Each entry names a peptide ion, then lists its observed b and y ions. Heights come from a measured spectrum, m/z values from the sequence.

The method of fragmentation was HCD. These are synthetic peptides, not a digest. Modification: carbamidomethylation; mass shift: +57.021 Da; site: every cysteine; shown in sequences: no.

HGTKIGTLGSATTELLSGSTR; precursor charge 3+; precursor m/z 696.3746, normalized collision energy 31
175.119 | 80 <y1+>; 195.088 | 130 <b2+>; 276.167 | 20 <y2+>; 296.135 | 30 <b3+>; 363.199 | 60 <y3+>
404.737 | 30 <b8++>; 420.220 | 340 <y4+>; 424.230 | 70 <b4+>; 476.764 | 60 <b10++>; 507.252 | 1000 <y5+>
512.283 | 130 <b11++>; 537.314 | 70 <b5+>; 562.807 | 80 <b12++>; 594.336 | 60 <b6+>; 613.330 | 80 <b13++>
620.336 | 910 <y6+>; 677.852 | 290 <b14++>; 695.383 | 30 <b7+>; 696.870 | 160 <y14++>; 733.420 | 670 <y7+>
790.936 | 20 <b16++>; 808.468 | 70 <b8+>; 834.452 | 20 <b17++>; 862.463 | 480 <y8+>; 865.489 | 70 <b9+>
952.521 | 60 <b10+>; 963.511 | 510 <y9+>; 975.529 | 30 <y20++>; 1023.558 | 120 <b11+>; 1064.558 | 380 <y10+>
1135.595 | 90 <y11+>; 1222.627 | 100 <y12+>; 1279.649 | 160 <y13+>

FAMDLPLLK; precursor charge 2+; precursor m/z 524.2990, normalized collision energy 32
147.113 | 80 <y1+>; 219.113 | 680 <b2+>; 260.197 | 120 <y2+>; 350.153 | 20 <b3+>; 373.281 | 20 <y3+>
415.246 | 40 <y7++>; 465.180 | 50 <b4+>; 470.334 | 640 <y4+>; 583.418 | 420 <y5+>; 698.445 | 500 <y6+>
829.485 | 1000 <y7+>; 900.522 | 450 <y8+>

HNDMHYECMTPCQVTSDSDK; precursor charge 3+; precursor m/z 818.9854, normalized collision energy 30
147.113 | 116 <y1+>; 252.109 | 47 <b2+>; 318.121 | 140 <b5++>; 349.172 | 186 <y3+>; 367.136 | 47 <b3+>
399.653 | 140 <b6++>; 464.174 | 326 <b7++>; 498.177 | 93 <b4+>; 544.190 | 884 <b8++>; 551.231 | 116 <y5+>
568.748 | 465 <y10++>; 609.710 | 209 <b9++>; 619.272 | 93 <y11++>; 635.235 | 302 <b5+>; 652.278 | 326 <y6+>
660.234 | 233 <b10++>; 751.347 | 186 <y7+>; 798.299 | 140 <b6+>; 879.405 | 163 <y8+>; 927.341 | 163 <b7+>
1039.436 | 186 <y9+>; 1087.372 | 47 <b8+>; 1136.489 | 1000 <y10+>; 1218.412 | 47 <b9+>; 1237.536 | 140 <y11+>
1319.460 | 116 <b10+>

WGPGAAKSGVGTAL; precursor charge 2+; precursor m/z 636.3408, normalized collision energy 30
132.102 | 130 <y1+>; 203.139 | 340 <y2+>; 244.108 | 160 <b2+>; 304.187 | 40 <y3+>; 341.161 | 40 <b3+>
361.208 | 40 <y4+>; 398.182 | 40 <b4+>; 469.219 | 110 <b5+>; 514.790 | 1000 <y12++>; 535.275 | 50 <b12++>
540.257 | 90 <b6+>; 543.301 | 70 <y13++>; 570.793 | 50 <b13++>; 604.330 | 40 <y7+>; 732.425 | 90 <y8+>
755.383 | 10 <b8+>; 803.462 | 180 <y9+>; 812.405 | 20 <b9+>; 874.499 | 80 <y10+>; 911.473 | 80 <b10+>
931.521 | 140 <y11+>; 968.495 | 40 <b11+>; 1028.573 | 140 <y12+>; 1069.542 | 70 <b12+>; 1085.595 | 190 <y13+>
1140.580 | 30 <b13+>

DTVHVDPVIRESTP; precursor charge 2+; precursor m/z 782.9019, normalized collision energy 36
116.071 | 290 <y1+>; 217.082 | 60 <b2+>; 217.118 | 140 <y2+>; 316.150 | 50 <b3+>; 453.209 | 400 <b4+>
552.278 | 100 <b5+>; 589.294 | 50 <y5+>; 625.330 | 120 <y11++>; 667.305 | 110 <b6+>; 674.846 | 20 <b12++>
702.378 | 30 <y6+>; 725.370 | 20 <b13++>; 801.446 | 120 <y7+>; 863.426 | 40 <b8+>; 898.499 | 1000 <y8+>
1013.526 | 290 <y9+>; 1112.595 | 160 <y10+>; 1249.654 | 60 <y11+>

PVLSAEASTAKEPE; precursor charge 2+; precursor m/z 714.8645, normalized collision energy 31
148.060 | 150 <y1+>; 197.128 | 580 <b2+>; 245.113 | 1000 <y2+>; 310.213 | 240 <b3+>; 374.156 | 30 <y3+>
397.245 | 90 <b4+>; 468.282 | 50 <b5+>; 502.251 | 80 <y4+>; 573.288 | 40 <y5+>; 592.812 | 70 <b12++>
597.324 | 80 <b6+>; 641.338 | 30 <b13++>; 668.361 | 60 <b7+>; 674.336 | 20 <y6+>; 755.393 | 30 <b8+>
761.368 | 50 <y7+>; 832.405 | 70 <y8+>; 927.478 | 30 <b10+>; 961.447 | 60 <y9+>; 1032.484 | 60 <y10+>
1055.573 | 30 <b11+>; 1119.516 | 100 <y11+>; 1184.616 | 180 <b12+>; 1232.600 | 120 <y12+>; 1331.669 | 10 <y13+>

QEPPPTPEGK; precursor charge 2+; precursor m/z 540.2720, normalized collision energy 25
204.134 | 30 <y2+>; 258.108 | 210 <b2+>; 355.161 | 20 <b3+>; 363.195 | 40 <y7++>; 411.721 | 1000 <y8++>
430.230 | 50 <y4+>; 531.277 | 750 <y5+>; 628.330 | 80 <y6+>; 725.383 | 130 <y7+>; 822.436 | 460 <y8+>

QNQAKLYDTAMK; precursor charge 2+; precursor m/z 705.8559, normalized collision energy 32
147.113 | 1000 <y1+>; 243.109 | 376 <b2+>; 278.153 | 529 <y2+>; 349.190 | 141 <y3+>; 371.167 | 153 <b3+>
450.238 | 565 <y4+>; 584.805 | 118 <y10++>; 641.827 | 177 <y11++>; 728.328 | 506 <y6+>; 841.412 | 670 <y7+>
961.474 | 141 <b8+>; 969.507 | 447 <y8+>; 1040.544 | 518 <y9+>

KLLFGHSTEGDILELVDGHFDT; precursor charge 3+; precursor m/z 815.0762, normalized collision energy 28
120.066 | 80 <y1+>; 242.186 | 30 <b2+>; 348.713 | 20 <b6++>; 355.270 | 30 <b3+>; 452.214 | 20 <y8++>
502.339 | 20 <b4+>; 507.274 | 50 <b9++>; 519.220 | 50 <y4+>; 535.785 | 20 <b10++>; 576.241 | 140 <y5+>
593.299 | 1000 <b11++>; 649.841 | 750 <b12++>; 691.268 | 270 <y6+>; 696.419 | 40 <b6+>; 706.383 | 370 <b13++>
770.904 | 510 <b14++>; 783.451 | 40 <b7+>; 790.337 | 390 <y7+>; 827.446 | 180 <b15++>; 876.980 | 40 <b16++>
884.499 | 20 <b8+>; 903.421 | 280 <y8+>; 934.494 | 150 <b17++>; 971.445 | 20 <y18++>; 1013.541 | 30 <b9+>
1031.534 | 30 <b19++>; 1032.463 | 300 <y9+>; 1145.547 | 190 <y10+>; 1162.582 | 40 <b21++>; 1185.590 | 170 <b11+>
1298.674 | 90 <b12+>

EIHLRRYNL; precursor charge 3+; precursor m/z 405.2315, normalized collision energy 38
132.102 | 169 <y1+>; 246.145 | 24 <y2+>; 325.193 | 24 <b5++>; 361.209 | 650 <y5++>; 380.193 | 24 <b3+>
403.243 | 48 <b6++>; 417.751 | 385 <y6++>; 484.775 | 72 <b7++>; 486.280 | 1000 <y7++>; 541.796 | 36 <b8++>
542.822 | 120 <y8++>; 565.309 | 84 <y4+>; 649.378 | 24 <b5+>; 721.410 | 24 <y5+>

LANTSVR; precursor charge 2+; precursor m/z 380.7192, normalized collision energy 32
175.119 | 280 <y1+>; 185.128 | 230 <b2+>; 274.187 | 60 <y2+>; 361.219 | 150 <y3+>; 462.267 | 230 <y4+>
576.310 | 1000 <y5+>; 647.347 | 730 <y6+>

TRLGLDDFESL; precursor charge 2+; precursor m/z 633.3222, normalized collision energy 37
132.102 | 320 <y1+>; 219.134 | 350 <y2+>; 258.156 | 60 <b2+>; 328.690 | 10 <b6++>; 371.240 | 10 <b3+>
386.203 | 20 <b7++>; 428.262 | 20 <b4+>; 541.346 | 70 <b5+>; 656.373 | 200 <b6+>; 771.400 | 1000 <b7+>
918.468 | 240 <b8+>; 1047.510 | 280 <b9+>; 1134.543 | 50 <b10+>